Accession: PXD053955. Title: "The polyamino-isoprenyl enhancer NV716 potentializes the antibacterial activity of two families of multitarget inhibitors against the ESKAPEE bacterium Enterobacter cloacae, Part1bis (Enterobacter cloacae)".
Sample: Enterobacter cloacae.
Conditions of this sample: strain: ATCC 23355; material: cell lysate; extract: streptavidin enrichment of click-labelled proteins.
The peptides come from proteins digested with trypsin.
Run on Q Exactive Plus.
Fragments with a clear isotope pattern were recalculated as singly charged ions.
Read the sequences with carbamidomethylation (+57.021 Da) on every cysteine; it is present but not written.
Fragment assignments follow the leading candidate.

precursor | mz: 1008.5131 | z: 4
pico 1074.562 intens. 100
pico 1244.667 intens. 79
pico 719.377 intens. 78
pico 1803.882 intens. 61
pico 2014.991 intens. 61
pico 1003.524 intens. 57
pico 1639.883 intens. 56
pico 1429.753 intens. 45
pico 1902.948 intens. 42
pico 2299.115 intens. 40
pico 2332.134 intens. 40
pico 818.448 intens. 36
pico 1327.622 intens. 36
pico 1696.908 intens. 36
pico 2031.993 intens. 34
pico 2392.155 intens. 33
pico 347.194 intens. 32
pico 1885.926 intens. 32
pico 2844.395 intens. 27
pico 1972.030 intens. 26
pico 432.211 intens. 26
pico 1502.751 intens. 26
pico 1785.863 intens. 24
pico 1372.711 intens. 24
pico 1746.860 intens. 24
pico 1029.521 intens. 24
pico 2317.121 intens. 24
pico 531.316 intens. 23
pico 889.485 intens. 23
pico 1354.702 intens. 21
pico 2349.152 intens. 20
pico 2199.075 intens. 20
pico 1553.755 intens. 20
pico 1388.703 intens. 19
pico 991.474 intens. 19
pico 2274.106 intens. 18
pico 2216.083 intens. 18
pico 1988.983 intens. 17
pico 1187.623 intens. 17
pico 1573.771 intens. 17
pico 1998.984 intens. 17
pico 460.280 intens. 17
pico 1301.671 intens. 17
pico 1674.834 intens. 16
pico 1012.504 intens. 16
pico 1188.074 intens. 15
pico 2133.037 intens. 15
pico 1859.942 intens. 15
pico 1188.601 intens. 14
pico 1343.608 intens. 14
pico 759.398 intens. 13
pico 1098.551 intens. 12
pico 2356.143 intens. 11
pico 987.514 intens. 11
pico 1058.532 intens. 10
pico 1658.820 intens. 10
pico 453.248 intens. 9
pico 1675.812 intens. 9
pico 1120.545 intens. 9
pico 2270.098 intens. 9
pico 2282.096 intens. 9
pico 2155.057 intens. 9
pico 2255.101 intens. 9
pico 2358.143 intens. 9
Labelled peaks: y3 +AEK = 347.194, y4 +I = 460.280, y5 +A = 531.316, y7 +GM = 719.377, y8 +V = 818.448, y9 +A = 889.485, y10 +N = 1003.524, y11 +A = 1074.562, y13 +GI = 1244.667, y14 +Q = 1372.711, y15 +G = 1429.753, y17 +PL = 1639.883, y18 +G = 1696.908, y29^2 = 1388.703, y34^3 = 1098.551, b9 = 1029.521, b12 +PEV = 1354.702, b15 +GYT = 1675.812, b16 +A = 1746.860, b17 +G = 1803.882, b18 +V = 1902.948, b19 +E = 2031.993, b20 +T = 2133.037, b23 +TTG = 2392.155, b28 = 2844.395, b9-17 = 1012.504, b17-18 = 1785.863, b18-17 = 1885.926, b19-17 = 2014.991, b21-18 = 2216.083, b22-18 = 2317.121, b23-17^2 = 1188.074, int. PLGQG = 453.248
Peptide candidates:
#1 QLHSK(+43.01)TPGHPEVGYTAGVETTTGPLGQGIANAVGMAIAEK: good
Chemical formula: C174H280N50O58S
Calculated mass: 4030.0218 Da
Error: +0.4 ppm
Bond coverage: 24 of 39
Neutral mass: 4030.023 Da